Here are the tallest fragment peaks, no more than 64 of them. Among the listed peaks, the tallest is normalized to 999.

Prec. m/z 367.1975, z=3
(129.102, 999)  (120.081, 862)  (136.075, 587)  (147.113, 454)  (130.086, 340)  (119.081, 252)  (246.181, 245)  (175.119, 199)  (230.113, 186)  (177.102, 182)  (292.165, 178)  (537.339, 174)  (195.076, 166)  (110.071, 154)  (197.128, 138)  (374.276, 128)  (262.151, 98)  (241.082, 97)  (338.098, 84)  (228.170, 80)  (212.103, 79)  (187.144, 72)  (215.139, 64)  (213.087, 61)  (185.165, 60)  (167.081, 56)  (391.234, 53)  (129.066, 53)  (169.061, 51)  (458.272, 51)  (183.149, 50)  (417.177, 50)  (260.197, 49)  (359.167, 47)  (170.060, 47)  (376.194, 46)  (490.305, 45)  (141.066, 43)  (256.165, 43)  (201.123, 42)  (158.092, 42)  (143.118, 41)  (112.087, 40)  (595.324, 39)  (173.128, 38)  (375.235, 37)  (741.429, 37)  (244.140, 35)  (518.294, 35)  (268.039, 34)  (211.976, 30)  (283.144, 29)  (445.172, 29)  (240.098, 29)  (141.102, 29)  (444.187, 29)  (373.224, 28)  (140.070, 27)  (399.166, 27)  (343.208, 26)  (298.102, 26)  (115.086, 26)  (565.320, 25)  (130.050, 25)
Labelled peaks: y1 +K = 147.113, y2 +V = 246.181, y3 +K = 374.276, y4 +Y = 537.339, y6 +GF = 741.429, b2 +TQ = 230.113, y1-H2O = 129.102, y1-NH3 = 130.086, y2-H2O = 228.170, b2-H2O = 212.103, b2-NH3 = 213.087, YK internal = 292.165, YKV internal = 391.234, Imm-F = 120.081, Imm-Y = 136.075
Possible peptides: {"TQEGFYKVK": "99%"}
Mods: none | Formula: C51H78N12O15 | Monoisotopic mass: 1098.5710 Da | Precursor error: -0.3 ppm | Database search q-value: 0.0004 | Residues the ladder does not order: T1-Q2, G4-F5

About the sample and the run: The proteins had been digested by trypsin. The instrument in this experiment was Orbitrap Fusion Lumos; ions were fragmented by HCD.